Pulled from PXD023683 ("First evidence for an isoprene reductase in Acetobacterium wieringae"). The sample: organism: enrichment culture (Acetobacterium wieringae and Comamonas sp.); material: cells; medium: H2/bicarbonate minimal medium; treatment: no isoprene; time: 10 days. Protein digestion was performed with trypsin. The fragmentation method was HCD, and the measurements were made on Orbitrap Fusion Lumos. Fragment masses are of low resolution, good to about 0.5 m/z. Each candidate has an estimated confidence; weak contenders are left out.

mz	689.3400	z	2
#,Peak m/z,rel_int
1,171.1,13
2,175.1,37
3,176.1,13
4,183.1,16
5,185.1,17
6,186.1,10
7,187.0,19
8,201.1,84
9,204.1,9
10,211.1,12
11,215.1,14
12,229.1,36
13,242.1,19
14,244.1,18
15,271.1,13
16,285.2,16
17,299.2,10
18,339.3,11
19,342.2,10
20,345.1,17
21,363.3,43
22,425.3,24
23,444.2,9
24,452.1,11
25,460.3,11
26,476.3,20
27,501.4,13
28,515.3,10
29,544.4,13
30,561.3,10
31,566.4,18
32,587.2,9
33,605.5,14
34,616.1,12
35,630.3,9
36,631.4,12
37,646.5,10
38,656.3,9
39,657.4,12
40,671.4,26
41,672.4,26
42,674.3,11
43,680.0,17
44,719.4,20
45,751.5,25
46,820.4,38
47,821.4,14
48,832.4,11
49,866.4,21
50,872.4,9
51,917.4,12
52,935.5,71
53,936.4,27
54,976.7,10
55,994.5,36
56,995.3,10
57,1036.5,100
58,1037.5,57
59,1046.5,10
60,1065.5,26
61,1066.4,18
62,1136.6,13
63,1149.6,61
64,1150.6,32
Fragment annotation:
363.3 y3
476.3 y4
605.5 y5
719.4 y6
820.4 y7
935.5 y8
1036.5 y9
1149.6 y10
229.1 b2
342.2 b3
917.4 y8-H2O
211.1 b2-H2O
425.3 b4-H2O
201.1 a2
821.4 y7 isotope
936.4 y8 isotope
1037.5 y9 isotope
1150.6 y10 isotope
Top hit: EVLTDTNEISEK
Confidence in the match: 0.99
Other possibilities: none found
Modified residues: none
Molecular formula: C57H96N14O25
Monoisotopic mass: 1376.6671 Da
Matched intensity: 49%
Backbone bonds with an ion: 8 of 11
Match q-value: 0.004
Order not shown by the fragments: E1-V2, S10-K12